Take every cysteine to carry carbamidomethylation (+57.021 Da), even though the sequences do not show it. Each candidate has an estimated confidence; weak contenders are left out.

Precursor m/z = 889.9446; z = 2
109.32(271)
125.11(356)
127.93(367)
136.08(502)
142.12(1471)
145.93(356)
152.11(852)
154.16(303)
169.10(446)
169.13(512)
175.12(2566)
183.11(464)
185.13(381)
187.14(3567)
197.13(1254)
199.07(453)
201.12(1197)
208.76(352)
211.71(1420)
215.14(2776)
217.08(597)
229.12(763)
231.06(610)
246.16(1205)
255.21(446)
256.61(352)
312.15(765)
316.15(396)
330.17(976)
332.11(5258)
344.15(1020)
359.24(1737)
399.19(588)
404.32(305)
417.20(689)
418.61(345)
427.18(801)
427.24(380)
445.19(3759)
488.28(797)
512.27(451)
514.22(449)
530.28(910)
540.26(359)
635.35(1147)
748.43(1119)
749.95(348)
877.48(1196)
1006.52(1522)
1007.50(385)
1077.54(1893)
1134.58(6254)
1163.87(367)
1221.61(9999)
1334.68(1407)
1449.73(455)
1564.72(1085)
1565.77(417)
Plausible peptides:
1) LTDDLSGAEELFELAR - very strong, 99%
Molecular formula: C77H123N19O29; Calculated monoisotopic mass: 1777.8734 Da; Matched intensity: 81%; Taxon: Cupriavidus necator; Observed mass: 1777.875 Da; Residues the ladder does not order: L1-T2
Explained peaks:
175.12 y1
183.11 int(LS-H2O)
187.14 a2
197.13 b2-H2O
199.07 int(TD-H2O)
201.12 int(LS)
215.14 b2
217.08 int(TD)
229.12 int(DL)
231.06 int(DD)
246.16 y2
312.15 b3-H2O
316.15 int(DLS)
330.17 b3
332.11 int(TDD)
344.15 int(DDL)
359.24 y3
417.20 a4
427.18 b4-H2O
445.19 b4
488.28 y4
530.28 y9-H2O++
540.26 b5-H2O
635.35 y5
748.43 y6
877.48 y7
1006.52 y8
1077.54 y9
1134.58 y10
1221.61 y11
1334.68 y12
1449.73 y13

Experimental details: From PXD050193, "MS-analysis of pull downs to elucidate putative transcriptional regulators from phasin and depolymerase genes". The analysed material came from Cupriavidus necator H16. The digestion used trypsin. These spectra were measured on Q Exactive HF. Charge deconvolution was applied to those fragments whose charge was readable.